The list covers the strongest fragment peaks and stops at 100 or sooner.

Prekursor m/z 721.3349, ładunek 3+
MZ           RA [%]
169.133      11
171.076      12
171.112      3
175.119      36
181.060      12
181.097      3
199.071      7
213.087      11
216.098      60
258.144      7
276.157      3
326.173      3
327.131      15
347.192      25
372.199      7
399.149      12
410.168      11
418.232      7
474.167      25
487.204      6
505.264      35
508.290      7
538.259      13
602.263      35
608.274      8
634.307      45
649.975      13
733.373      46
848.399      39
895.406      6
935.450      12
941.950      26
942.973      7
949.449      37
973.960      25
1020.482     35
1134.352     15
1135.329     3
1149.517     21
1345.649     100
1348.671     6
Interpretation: TNPDNM[+15.9949]KPVEATDVESAAEK [99%]
Theoretical neutral mass: 2160.9845 Da
Precursor mass error: -0.7 ppm
Share of listed intensity explained: 76%
Backbone bonds with an ion: 12 of 19
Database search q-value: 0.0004
Observed mass: 2160.983 Da
Order taken from the database: T1-N2, P3-K7, P8-V9, E19-K20
Annotation:
199.071  b2-NH3
213.087  int PD
216.098  b2
258.144  y2-H2O
276.157  y2
326.173  int PVE
327.131  int NPD
347.192  y3
410.168  b4-H2O
418.232  y4
474.167  int PDNM[+15.9949]
505.264  y5
602.263  int PDNM[+15.9949]K
634.307  y6
733.373  y7
848.399  y8
941.950  y18-CH4SO^2
949.449  y9
973.960  y18^2
1020.482  y10
1149.517  y11
1345.649  y13

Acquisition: The sample material stems from Arabidopsis thaliana. Sample conditions: strain: Col-0; material: roots; treatment: naphthyl acetic acid; dose: 5 µM; time: 3 days after treatment (17 days growth); medium: 0.3x Murashige and Skoog, 1% sucrose, liquid; extract: anti-GFP co-immunoprecipitation of crosslinked microsomes. For digestion, trypsin was used. Data acquired on Q Exactive.